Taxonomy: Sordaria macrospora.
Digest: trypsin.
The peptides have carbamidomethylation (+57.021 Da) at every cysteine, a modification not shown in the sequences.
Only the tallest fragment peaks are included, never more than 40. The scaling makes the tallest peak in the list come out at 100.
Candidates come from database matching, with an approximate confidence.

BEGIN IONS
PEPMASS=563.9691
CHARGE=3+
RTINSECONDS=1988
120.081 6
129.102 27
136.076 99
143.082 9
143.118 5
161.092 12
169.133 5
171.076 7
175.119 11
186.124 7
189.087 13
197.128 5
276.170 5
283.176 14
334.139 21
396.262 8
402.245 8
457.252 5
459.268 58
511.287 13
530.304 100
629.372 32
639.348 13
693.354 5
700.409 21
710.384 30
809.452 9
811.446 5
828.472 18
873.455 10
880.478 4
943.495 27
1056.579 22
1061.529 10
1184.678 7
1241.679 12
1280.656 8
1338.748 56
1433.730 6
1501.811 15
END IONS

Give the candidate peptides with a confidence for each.
STYPGKLDQAVAGGVAR
Probability correct: 99%
Lower-ranked matches: n/a

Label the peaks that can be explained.
136.076 = immonium Y, 161.092 = a2, 171.076 = b2-H2O, 175.119 = y1, 186.124 = int(GK), 189.087 = b2, 283.176 = int(PGK), 334.139 = b3-H2O, 396.262 = int(PGKL), 402.245 = y4, 459.268 = y5, 511.287 = int(PGKLD), 530.304 = y6, 629.372 = y7, 639.348 = int(PGKLDQ), 700.409 = y8, 811.446 = y9-NH3, 828.472 = y9, 943.495 = y10, 1056.579 = y11, 1061.529 = b10, 1184.678 = y12, 1338.748 = y14, 1501.811 = y15

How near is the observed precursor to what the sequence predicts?
The computed m/z is 563.9688; the error is therefore +0.5 ppm.